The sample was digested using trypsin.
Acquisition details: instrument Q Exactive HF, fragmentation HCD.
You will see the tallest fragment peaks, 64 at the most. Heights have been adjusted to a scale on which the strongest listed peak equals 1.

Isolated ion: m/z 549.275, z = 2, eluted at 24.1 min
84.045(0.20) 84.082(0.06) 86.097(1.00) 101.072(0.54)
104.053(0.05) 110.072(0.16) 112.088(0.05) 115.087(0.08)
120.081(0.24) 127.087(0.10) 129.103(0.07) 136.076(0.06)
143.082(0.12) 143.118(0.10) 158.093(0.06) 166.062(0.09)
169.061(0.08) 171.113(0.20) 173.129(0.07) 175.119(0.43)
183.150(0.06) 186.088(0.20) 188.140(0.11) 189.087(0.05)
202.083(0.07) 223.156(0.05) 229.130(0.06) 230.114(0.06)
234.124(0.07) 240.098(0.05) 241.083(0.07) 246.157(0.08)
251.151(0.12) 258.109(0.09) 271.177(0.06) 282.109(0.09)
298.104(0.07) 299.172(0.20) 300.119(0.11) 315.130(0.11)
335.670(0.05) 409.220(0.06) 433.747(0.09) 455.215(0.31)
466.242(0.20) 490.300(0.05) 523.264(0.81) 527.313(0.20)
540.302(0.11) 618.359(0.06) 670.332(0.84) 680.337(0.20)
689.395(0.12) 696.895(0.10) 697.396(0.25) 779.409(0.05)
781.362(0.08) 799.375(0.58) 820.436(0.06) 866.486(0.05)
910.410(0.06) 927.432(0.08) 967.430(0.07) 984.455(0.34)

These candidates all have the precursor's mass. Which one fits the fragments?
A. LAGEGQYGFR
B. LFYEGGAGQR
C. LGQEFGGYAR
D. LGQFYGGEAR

C; LGQEFGGYAR.

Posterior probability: 99%
Identified fragments: 84.045: immonium E-H2O, 86.097: immonium L/I, 101.072: immonium Q, 112.088: immonium R-NH3, 120.081: immonium F, 136.076: immonium Y, 143.118: a_2+, 158.093: y_1-NH3+, 171.113: b_2+, 175.119: y_1+, 186.088: internal-GQ, 229.130: y_2-NH3+, 230.114: internal-QE-CO, 240.098: internal-QE-H2O, 246.157: y_2+, 258.109: internal-QE, 271.177: a_3+, 299.172: b_3+, 315.130: internal-GQE, 335.670: y_6++, 409.220: y_3+, 455.215: y_8-H2O++, 466.242: y_4+, 523.264: y_5+, 670.332: y_6+, 781.362: y_7-H2O+, 799.375: y_7+, 910.410: y_8-NH3+, 927.432: y_8+, 967.430: y_9-NH3+, 984.455: y_9+